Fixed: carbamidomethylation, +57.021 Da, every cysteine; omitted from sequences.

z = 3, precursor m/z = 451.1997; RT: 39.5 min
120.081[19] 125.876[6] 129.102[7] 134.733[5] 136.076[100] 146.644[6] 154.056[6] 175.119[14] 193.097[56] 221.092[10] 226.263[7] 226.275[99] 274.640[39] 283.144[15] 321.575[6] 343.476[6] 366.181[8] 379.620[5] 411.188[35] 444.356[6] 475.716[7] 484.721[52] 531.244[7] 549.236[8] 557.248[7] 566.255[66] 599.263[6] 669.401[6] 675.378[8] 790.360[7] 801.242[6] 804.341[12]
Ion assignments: 120.081: F immonium, 136.076: Y immonium, 175.119: y1, 193.097: a2, 221.092: b2, 274.640: y4^2, 411.188: y7^2, 475.716: y8-H2O^2, 484.721: y8^2, 531.244: y4-NH3, 557.248: y9-H2O^2, 566.255: y9^2, 804.341: y7-NH3
Suggested sequence: GYYFTGDGCRR [99%]
Modifications: only the fixed ones
Formula: C58H82N18O18S
Explained intensity: 65%
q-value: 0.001
Stretches of unproven order: G1-Y2, T5-D7, G8-R10

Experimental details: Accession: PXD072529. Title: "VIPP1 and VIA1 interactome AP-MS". The study covers Synechocystis sp. PCC 6803 and Chlamydomonas reinhardtii. Sample conditions: extract: co-immunoprecipitation eluate, in-gel trypsin digest. enzyme=trypsin. Precursors were fragmented using HCD.